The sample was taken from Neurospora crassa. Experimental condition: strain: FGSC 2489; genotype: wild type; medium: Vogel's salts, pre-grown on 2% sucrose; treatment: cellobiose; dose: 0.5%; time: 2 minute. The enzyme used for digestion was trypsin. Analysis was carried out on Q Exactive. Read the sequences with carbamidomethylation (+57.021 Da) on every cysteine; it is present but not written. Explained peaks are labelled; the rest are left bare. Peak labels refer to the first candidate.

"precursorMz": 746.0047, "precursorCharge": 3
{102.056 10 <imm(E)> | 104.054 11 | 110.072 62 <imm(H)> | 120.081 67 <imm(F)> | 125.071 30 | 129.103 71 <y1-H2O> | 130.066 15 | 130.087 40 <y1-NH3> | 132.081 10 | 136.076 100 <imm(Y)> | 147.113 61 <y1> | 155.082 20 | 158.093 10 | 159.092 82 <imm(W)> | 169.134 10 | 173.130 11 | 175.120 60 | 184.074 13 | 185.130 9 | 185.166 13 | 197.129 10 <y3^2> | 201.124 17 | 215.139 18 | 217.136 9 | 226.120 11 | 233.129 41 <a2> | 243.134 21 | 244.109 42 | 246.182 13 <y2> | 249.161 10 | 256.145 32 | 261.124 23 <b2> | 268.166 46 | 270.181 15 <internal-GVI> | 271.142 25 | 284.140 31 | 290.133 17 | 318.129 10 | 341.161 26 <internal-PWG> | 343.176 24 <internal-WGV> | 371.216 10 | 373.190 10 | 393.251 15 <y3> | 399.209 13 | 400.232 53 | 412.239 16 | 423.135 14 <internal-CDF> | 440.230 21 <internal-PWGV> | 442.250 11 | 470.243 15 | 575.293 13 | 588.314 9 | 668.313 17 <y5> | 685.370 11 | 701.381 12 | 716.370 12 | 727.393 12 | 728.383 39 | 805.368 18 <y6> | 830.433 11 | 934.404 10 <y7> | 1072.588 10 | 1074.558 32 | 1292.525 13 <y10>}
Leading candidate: YPWGVIEVDNEEHCDFVK
Posterior probability: 99%
Matched intensity: 49%; Bonds covered: 8 of 17; Protein: Cell division control protein 3 (NCU08297, V5IMG4); Position in protein: 306-323; Species: Neurospora crassa; Observed mass: 2234.992 Da; Residues the ladder does not order: Y1-P2, W3-V8, D9-E11, C14-D15